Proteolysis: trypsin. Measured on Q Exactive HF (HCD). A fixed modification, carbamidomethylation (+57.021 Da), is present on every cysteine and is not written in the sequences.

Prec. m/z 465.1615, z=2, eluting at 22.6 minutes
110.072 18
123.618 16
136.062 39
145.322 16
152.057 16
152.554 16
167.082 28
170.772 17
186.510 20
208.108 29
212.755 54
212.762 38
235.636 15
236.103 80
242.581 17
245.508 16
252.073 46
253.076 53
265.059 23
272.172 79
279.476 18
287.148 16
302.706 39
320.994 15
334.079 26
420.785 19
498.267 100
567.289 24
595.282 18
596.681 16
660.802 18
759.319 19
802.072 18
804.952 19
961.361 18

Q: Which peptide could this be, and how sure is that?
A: S[+79.9663]PS[+79.9663]PEPR
Posterior probability: 98%

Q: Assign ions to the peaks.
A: 272.172 y_2, 498.267 y_4, 265.059 b_2, 567.289 y_5-H3PO4, 167.082 b_2-H3PO4, 334.079 b_3-H3PO4

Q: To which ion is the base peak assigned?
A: That's y_4 at m/z 498.267, in other words the last 4 residues (PEPR), charge 1+.

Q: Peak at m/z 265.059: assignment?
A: Identity of m/z 265.059: b_2 - the first 2 residues (SP), charge 1+.

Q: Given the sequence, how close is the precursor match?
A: Using the theoretical m/z of 465.1619, one obtains an error of -0.9 ppm.